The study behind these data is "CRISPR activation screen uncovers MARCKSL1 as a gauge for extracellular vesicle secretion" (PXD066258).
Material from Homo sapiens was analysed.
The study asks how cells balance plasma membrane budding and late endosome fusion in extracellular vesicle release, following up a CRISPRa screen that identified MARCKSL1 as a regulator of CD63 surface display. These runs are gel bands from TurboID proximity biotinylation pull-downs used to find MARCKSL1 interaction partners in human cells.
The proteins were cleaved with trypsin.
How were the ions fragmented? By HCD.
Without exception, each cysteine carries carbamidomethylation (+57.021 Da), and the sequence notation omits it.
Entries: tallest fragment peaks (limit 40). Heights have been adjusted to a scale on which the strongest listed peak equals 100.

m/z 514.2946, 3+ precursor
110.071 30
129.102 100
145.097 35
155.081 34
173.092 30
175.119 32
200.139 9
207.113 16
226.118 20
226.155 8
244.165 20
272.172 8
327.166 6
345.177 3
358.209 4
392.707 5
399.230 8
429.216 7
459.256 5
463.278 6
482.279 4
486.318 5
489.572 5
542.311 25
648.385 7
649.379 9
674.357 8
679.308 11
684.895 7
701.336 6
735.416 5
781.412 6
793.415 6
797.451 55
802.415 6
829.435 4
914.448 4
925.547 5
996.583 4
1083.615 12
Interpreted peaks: 244.165 y2 +PK; 358.209 y3 +N; 459.256 y4 +T; 797.451 y7 +PQI; 399.230 y7^2; 925.547 y8 +K; 463.278 y8^2; 996.583 y9 +A; 1083.615 y10 +S; 542.311 y10^2; 649.379 y12^2 +TI; 684.895 y13^2 +A; 735.416 y14^2 +T; 173.092 b2 +AT; 345.177 b4 +AT; 129.102 y1-H2O; 226.155 y2-H2O; 155.081 b2-H2O; 226.118 b3-H2O; 327.166 b4-H2O; 145.097 a2; 200.139 internal AK
Peptide: ATATISAKPQITNPK
P(correct): 99%
Modified residues: none
Calculated mass: 1539.8621 Da
Matched intensity: 71%
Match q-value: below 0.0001
Protein: WW domain-binding protein 11 (WBP11, Q9Y2W2)
Organism: Homo sapiens
Neutral mass: 1539.862 Da